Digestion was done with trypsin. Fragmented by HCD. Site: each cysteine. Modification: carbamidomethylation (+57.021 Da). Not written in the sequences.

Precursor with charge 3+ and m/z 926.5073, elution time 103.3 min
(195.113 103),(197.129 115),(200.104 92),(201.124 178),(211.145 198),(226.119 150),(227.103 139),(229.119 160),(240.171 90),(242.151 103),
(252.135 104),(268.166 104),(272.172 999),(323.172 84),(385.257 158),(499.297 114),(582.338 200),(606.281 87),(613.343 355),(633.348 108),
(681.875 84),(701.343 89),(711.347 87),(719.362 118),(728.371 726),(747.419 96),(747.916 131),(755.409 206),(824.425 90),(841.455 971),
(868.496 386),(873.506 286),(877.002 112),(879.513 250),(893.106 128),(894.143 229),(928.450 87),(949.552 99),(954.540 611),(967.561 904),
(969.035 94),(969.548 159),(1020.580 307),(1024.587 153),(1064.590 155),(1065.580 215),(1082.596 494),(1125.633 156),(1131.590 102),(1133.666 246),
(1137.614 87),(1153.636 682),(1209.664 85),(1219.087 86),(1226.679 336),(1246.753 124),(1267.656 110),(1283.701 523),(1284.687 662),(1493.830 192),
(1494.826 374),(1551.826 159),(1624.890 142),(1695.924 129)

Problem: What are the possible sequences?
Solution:
* EELRNILVGTTGPIMAQLLDNNLPR: 0.99

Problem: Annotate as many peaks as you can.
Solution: {"272.17": "y(2)", "841.46": "y(7)", "967.56": "b(8)", "728.37": "y(6)", "1153.64": "y(10)", "1284.69": "y(11)", "954.54": "y(8)", "1283.70": "b(12)", "1082.60": "y(9)", "868.50": "b(7)", "1494.83": "y(13)", "613.34": "y(5)", "1226.68": "b(11)", "1065.58": "y(9)-NH3", "755.41": "b(6)", "211.15": "PI internal", "1493.83": "b(14)", "201.12": "LD-CO internal", "229.12": "LD internal", "1551.83": "y(14)", "385.26": "y(3)", "1125.63": "b(10)", "1064.59": "y(9)-H2O", "1024.59": "b(9)", "1624.89": "b(15)", "747.92": "y(13)(2+)", "1695.92": "b(16)", "499.30": "y(4)", "1267.66": "y(11)-NH3", "633.35": "b(12)-H2O(2+)", "268.17": "GPI internal", "242.15": "QL internal", "1131.59": "b(21)-NH3(2+)", "949.55": "b(8)-H2O", "747.42": "b(14)(2+)", "969.04": "b(18)(2+)", "200.10": "AQ internal", "824.43": "y(7)-NH3", "711.35": "y(6)-NH3", "1209.66": "b(11)-NH3", "681.88": "b(13)-H2O(2+)"}

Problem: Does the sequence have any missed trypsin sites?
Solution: Number missed: 1, directly after R4.